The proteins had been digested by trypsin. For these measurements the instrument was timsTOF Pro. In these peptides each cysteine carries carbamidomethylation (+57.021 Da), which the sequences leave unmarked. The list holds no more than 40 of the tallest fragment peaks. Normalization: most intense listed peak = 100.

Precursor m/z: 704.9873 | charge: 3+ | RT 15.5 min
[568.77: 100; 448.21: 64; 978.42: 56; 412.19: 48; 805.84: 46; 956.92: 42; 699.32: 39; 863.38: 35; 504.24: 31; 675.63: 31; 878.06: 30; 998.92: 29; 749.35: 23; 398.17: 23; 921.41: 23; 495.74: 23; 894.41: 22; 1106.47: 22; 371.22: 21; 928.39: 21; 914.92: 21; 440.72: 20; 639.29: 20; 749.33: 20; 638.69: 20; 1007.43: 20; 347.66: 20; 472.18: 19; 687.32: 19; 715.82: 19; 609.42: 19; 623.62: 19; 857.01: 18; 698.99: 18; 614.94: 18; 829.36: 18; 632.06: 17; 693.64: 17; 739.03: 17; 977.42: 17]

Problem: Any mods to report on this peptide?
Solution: No modification to report.

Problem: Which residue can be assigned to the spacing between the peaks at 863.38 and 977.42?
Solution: The separation is 114.04, consistent with asparagine (N) at residue mass 114.04.

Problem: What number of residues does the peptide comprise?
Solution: The peptide has 19 residues.

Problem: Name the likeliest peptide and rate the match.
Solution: VTANHYHALENGGDMDQLK (0.99)

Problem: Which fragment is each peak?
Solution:
568.77	b(10)++
412.19	b(7)++
805.84	b(15)++
956.92	y(17)++
699.32	precursor-NH3+++
863.38	y(8)
504.24	b(9)++
998.92	y(18)-NH3++
749.35	y(6)
921.41	y(16)++
495.74	b(9)-NH3++
894.41	b(8)
1106.47	y(10)
371.22	y(3)-NH3
1007.43	y(18)++
698.99	precursor-H2O+++
977.42	y(9)

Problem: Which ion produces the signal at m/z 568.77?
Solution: m/z: 568.77 | Ion: b(10)++ | Description: the first 10 residues (VTANHYHALE), charge 2+